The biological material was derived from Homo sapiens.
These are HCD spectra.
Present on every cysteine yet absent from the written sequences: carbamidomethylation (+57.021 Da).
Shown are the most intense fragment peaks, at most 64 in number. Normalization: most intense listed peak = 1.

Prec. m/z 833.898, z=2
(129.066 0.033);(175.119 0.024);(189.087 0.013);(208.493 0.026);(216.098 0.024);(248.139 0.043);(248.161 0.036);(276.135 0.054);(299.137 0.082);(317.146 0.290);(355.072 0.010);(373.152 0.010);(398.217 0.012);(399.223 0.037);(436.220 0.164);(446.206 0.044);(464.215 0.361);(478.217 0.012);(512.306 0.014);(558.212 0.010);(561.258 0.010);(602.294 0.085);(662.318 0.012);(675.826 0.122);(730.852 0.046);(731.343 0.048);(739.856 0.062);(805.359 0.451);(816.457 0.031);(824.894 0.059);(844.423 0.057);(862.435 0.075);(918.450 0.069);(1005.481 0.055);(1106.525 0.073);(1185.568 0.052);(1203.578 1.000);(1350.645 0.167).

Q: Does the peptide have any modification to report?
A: No, nothing to report.

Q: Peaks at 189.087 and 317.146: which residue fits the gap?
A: Peak-to-peak difference 128.059; matches glutamine (Q), residue mass 128.059.

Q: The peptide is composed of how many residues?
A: A total of 15 residues.

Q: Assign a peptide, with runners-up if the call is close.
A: TSQFPTSLPTEDDTK
Est. probability: 0.99
Alternatives: n/a

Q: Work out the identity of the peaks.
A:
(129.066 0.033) ?;(175.119 0.024) ?;(189.087 0.013) b2;(208.493 0.026) ?;(216.098 0.024) internal SQ;(248.139 0.043) internal QF-28;(248.161 0.036) y2;(276.135 0.054) internal QF;(299.137 0.082) b3-18;(317.146 0.290) b3;(355.072 0.010) ?;(373.152 0.010) ?;(398.217 0.012) ?;(399.223 0.037) internal PTSL;(436.220 0.164) a4;(446.206 0.044) b4-18;(464.215 0.361) b4;(478.217 0.012) y4;(512.306 0.014) ?;(558.212 0.010) ?;(561.258 0.010) ?;(602.294 0.085) y11(2+);(662.318 0.012) b6;(675.826 0.122) y12(2+);(730.852 0.046) y13-18(2+);(731.343 0.048) b7-18;(739.856 0.062) y13(2+);(805.359 0.451) y7;(816.457 0.031) ?;(824.894 0.059) p-18(2+);(844.423 0.057) b8-18;(862.435 0.075) b8;(918.450 0.069) y8;(1005.481 0.055) y9;(1106.525 0.073) y10;(1185.568 0.052) y11-18;(1203.578 1.000) y11;(1350.645 0.167) y12.